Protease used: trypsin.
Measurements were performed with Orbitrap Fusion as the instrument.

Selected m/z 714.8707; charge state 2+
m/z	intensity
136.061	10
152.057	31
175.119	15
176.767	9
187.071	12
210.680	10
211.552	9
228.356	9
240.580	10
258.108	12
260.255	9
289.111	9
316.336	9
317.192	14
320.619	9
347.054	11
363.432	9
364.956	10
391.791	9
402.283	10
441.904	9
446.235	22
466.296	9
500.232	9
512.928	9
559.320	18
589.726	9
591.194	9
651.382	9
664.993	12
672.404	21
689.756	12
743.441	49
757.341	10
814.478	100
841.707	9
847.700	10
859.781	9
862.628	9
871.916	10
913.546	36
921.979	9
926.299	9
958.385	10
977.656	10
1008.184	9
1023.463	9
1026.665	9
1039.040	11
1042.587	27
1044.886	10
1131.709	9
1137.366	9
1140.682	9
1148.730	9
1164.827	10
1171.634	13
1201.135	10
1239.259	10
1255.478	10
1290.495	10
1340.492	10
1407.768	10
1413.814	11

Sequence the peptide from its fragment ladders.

The precursor m/z of 714.8707 at charge 2+ translates to a neutral mass of 1427.727 Da.

y ions, from the C-terminus, starting at water plus a proton (19.018):
y1 175.119: +156.101 = R
y3 317.192: +142.073 = a gap consistent with A + A
y4 446.235: +129.043 = E
y5 559.320: +113.085 = L/I
y6 672.404: +113.084 = L/I
y7 743.441: +71.037 = A
y8 814.478: +71.037 = A
y9 913.546: +99.068 = V
y10 1042.587: +129.041 = E
y11 1171.634: +129.047 = E
Subtract the last y ion from the whole peptide (MH+): 257.10 = possibly A + W, or E + Q

b ions read from the N-terminal end; the starting point is a proton (1.007):
b? 187.071: +186.064 = possibly W, or A + D, or E + G
b? 258.108: +71.037 = A
b? 757.341: +499.233 = a gap (residues unknown)

These singly charged ions give only part of the sequence: <186.064>AEEVAALLE<142.073>R. Read L as L or I.

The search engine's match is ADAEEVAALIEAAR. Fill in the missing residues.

AD accounts for the 186.064 gap (calc. 186.064).
AA accounts for the 142.073 gap (calc. 142.074).
Peptide mass: 1427.726 Da (calculated).

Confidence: confident
Peak identities: 814.478 = y8, 743.441 = y7, 913.546 = y9, 1042.587 = y10, 446.235 = y4, 672.404 = y6, 559.320 = y5, 175.119 = y1, 317.192 = y3, 1171.634 = y11, 187.071 = b2, 258.108 = b3, 757.341 = b8